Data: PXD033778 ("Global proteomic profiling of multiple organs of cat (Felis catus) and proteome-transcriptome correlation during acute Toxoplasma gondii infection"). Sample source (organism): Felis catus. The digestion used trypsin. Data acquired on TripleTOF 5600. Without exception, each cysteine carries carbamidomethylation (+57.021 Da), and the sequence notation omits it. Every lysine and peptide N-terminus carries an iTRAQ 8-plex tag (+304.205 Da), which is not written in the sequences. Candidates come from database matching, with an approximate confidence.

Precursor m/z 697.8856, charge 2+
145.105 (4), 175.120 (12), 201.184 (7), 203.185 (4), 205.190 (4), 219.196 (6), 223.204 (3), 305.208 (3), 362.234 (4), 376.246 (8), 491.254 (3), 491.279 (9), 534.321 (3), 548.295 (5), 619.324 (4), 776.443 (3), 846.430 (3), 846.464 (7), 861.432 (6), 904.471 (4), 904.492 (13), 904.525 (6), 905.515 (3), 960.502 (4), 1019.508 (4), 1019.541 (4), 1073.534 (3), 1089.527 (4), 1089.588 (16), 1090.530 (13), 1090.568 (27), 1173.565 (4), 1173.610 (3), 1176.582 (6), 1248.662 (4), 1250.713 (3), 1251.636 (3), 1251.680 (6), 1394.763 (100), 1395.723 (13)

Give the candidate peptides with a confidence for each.
ADQAGNVIFR 99%

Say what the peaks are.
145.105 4 none
175.120 12 y(1)+
201.184 7 none
203.185 4 none
205.190 4 none
219.196 6 none
223.204 3 none
305.208 3 none
362.234 4 none
376.246 8 b(1)+
491.254 3 none
491.279 9 b(2)+
534.321 3 none
548.295 5 none
619.324 4 b(3)+
776.443 3 y(7)+
846.430 3 none
846.464 7 none
861.432 6 b(6)+
904.471 4 none
904.492 13 y(8)+
904.525 6 none
905.515 3 none
960.502 4 b(7)+
1019.508 4 none
1019.541 4 y(9)+
1073.534 3 none
1089.527 4 none
1089.588 16 none
1090.530 13 none
1090.568 27 none
1173.565 4 none
1173.610 3 none
1176.582 6 none
1248.662 4 none
1250.713 3 none
1251.636 3 none
1251.680 6 none
1394.763 100 precursor+
1395.723 13 none